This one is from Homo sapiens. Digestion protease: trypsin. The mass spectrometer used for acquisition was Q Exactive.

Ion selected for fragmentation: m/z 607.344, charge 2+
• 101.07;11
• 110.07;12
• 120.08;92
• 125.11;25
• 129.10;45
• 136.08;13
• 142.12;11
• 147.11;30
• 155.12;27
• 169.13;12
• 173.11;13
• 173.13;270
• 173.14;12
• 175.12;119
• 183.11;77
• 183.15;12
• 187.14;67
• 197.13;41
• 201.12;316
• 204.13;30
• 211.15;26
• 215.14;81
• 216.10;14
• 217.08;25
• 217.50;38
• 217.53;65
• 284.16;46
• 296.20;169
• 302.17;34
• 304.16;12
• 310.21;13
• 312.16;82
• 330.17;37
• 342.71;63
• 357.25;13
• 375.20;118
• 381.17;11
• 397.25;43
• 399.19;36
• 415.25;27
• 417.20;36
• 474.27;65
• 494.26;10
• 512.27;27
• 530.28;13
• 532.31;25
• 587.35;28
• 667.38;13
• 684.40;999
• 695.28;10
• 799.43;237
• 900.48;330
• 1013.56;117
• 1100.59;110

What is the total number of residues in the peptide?
Residues: 11.

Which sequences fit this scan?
{"LSLTDPLVAER": "near certain"}

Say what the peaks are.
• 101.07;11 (unknown)
• 110.07;12 (unknown)
• 120.08;92 (unknown)
• 125.11;25 (unknown)
• 129.10;45 (unknown)
• 136.08;13 (unknown)
• 142.12;11 (unknown)
• 147.11;30 (unknown)
• 155.12;27 (unknown)
• 169.13;12 (unknown)
• 173.11;13 (unknown)
• 173.13;270 (a2)
• 173.14;12 (unknown)
• 175.12;119 (y1)
• 183.11;77 (b2-H2O)
• 183.15;12 (internal PL-CO)
• 187.14;67 (internal LT-CO)
• 197.13;41 (internal LT-H2O)
• 201.12;316 (b2)
• 204.13;30 (unknown)
• 211.15;26 (internal PL)
• 215.14;81 (internal LT)
• 216.10;14 (unknown)
• 217.08;25 (internal TD)
• 217.50;38 (unknown)
• 217.53;65 (unknown)
• 284.16;46 (internal SLT-H2O)
• 296.20;169 (b3-H2O)
• 302.17;34 (internal SLT)
• 304.16;12 (y2)
• 310.21;13 (internal PLV)
• 312.16;82 (internal LTD-H2O)
• 330.17;37 (internal LTD)
• 342.71;63 (y6²⁺)
• 357.25;13 (unknown)
• 375.20;118 (y3)
• 381.17;11 (unknown)
• 397.25;43 (b4-H2O)
• 399.19;36 (unknown)
• 415.25;27 (b4)
• 417.20;36 (internal SLTD)
• 474.27;65 (y4)
• 494.26;10 (unknown)
• 512.27;27 (b5-H2O)
• 530.28;13 (b5)
• 532.31;25 (unknown)
• 587.35;28 (y5)
• 667.38;13 (y6-NH3)
• 684.40;999 (y6)
• 695.28;10 (unknown)
• 799.43;237 (y7)
• 900.48;330 (y8)
• 1013.56;117 (y9)
• 1100.59;110 (y10)

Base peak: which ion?
Ion: y6. m/z: 684.40. Corresponds to the last 6 residues (PLVAER), charge 1+.

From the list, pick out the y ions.
y1, y2, y3, y4, y5, y6, y7, y8, y9 and y10.